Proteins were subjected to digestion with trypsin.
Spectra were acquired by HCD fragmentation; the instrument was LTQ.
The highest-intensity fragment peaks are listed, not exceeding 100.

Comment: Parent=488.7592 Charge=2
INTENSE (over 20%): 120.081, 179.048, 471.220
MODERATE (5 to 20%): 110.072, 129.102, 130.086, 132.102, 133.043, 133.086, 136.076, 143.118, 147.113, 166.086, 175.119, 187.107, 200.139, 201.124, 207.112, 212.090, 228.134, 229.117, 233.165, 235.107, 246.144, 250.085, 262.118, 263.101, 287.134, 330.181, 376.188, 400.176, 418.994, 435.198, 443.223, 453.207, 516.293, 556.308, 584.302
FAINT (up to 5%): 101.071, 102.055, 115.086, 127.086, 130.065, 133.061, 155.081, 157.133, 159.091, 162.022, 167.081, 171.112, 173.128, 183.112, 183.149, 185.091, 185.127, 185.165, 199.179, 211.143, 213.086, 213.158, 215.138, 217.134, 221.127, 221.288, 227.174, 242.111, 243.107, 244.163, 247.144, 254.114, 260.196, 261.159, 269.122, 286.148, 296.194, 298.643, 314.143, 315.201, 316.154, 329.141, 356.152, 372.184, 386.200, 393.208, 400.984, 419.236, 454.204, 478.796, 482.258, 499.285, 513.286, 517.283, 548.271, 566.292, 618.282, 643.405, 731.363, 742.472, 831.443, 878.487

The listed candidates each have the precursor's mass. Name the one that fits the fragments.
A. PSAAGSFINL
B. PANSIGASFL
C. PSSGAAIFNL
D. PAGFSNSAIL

Answer: C
b and y ions matched to peaks: 6 for A, 1 for B, 9 for C and 1 for D.

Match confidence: very strong
Fragment ions: 120.08 imm F, 132.10 y1, 167.08 b2-H2O, 185.09 b2, 228.13 y2-H2O, 229.12 y2-NH3, 246.14 y2, 254.11 b3-H2O, 287.13 internal-SGAA, 329.14 b4, 372.18 a5, 376.19 y3-NH3, 393.21 y3, 400.18 b5, 443.22 a6, 453.21 b6-H2O, 471.22 b6, 556.31 a7, 566.29 b7-H2O, 584.30 b7, 731.36 b8